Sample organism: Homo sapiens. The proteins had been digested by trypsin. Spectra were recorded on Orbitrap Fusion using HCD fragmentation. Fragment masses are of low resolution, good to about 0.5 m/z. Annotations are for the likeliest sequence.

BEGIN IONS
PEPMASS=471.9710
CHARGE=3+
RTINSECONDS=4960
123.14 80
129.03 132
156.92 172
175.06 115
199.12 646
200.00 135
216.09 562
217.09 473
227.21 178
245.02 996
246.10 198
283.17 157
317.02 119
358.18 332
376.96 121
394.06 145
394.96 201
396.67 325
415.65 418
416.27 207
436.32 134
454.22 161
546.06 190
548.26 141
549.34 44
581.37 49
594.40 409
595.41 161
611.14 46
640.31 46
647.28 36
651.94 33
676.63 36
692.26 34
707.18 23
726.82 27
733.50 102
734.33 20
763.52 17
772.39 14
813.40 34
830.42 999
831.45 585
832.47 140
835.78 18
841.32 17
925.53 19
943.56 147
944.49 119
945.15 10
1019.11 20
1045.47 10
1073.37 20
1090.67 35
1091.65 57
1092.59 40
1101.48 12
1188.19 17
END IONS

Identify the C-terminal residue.
That is arginine (R).

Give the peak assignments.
{"175.06": "y(1)", "548.26": "y(4)", "676.63": "y(5)", "733.50": "y(6)", "245.02": "y(6)^3", "830.42": "y(7)", "415.65": "y(7)^2", "943.56": "y(8)", "1090.67": "y(9)", "546.06": "y(9)^2", "594.40": "y(10)^2", "396.67": "y(10)^3", "227.21": "b(2)", "156.92": "y(1)-H2O", "813.40": "y(7)-NH3", "199.12": "a(2)", "549.34": "y(4) isotope", "734.33": "y(6) isotope", "831.45": "y(7) isotope"}

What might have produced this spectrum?
IIPFLPGKILFR [high, 99%]

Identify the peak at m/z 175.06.
m/z 175.06 corresponds to y(1), i.e. the last residue (R), charge 1+.

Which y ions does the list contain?
y1, y4, y5, y6, y7, y8, y9 and y10.

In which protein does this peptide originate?
SH3 and PX domain-containing protein 2B (SH3PXD2B, A1X283), residues 72 to 83 (other genes whose proteins hold it: 1).

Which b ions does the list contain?
b2.